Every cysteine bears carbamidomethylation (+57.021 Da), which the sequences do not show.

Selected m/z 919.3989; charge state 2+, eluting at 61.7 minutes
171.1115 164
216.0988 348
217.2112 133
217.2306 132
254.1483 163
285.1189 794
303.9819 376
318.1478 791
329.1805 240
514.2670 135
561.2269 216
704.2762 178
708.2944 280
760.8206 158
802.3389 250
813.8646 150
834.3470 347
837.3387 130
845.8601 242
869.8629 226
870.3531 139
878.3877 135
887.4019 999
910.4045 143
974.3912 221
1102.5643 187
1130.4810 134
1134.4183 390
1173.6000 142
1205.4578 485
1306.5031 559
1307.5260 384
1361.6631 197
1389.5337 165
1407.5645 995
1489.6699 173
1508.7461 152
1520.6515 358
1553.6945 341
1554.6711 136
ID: VAM[Oxidation]ITTACHEFFEHE - 99%
Mods: oxidation on M3
Elemental formula: C80H116N20O26S2
Monoisotopic mass: 1836.7811 Da
Matched intensity: 68%
Source protein: Protein S100-B (S100B, P02638)
Protein positions: 78-92
Organism: Bos taurus
Cleavage: one end was not made by the enzyme
Peak identities:
171.1115 164 b2
216.0988 348 ?
217.2112 133 ?
217.2306 132 ?
254.1483 163 b3-CH4SO
285.1189 794 y2
303.9819 376 ?
318.1478 791 b3
329.1805 240 ?
514.2670 135 b5-H2O
561.2269 216 y4
704.2762 178 y11^2
708.2944 280 y5
760.8206 158 y12^2
802.3389 250 y13-CH4SO^2
813.8646 150 ?
834.3470 347 y13^2
837.3387 130 y6
845.8601 242 b14^2
869.8629 226 y14^2
870.3531 139 ?
878.3877 135 ?
887.4019 999 ?
910.4045 143 precursor-H2O^2
974.3912 221 y7
1102.5643 187 ?
1130.4810 134 b10
1134.4183 390 y8
1173.6000 142 ?
1205.4578 485 y9
1306.5031 559 y10
1307.5260 384 ?
1361.6631 197 ?
1389.5337 165 y11-H2O
1407.5645 995 y11
1489.6699 173 b13-CH4SO
1508.7461 152 ?
1520.6515 358 y12
1553.6945 341 b13
1554.6711 136 ?

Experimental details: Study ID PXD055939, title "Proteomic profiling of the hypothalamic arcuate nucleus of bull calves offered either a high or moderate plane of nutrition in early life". The sample was sourced from Bos taurus. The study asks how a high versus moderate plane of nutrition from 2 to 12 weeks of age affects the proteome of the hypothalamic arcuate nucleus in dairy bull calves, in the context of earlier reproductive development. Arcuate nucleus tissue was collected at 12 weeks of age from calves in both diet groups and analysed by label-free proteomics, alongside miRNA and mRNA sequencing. The sample: material: hypothalamic arcuate nucleus. Proteolysis: trypsin. The peptide ions were fragmented by HCD; the mass spectrometer was Q Exactive HF.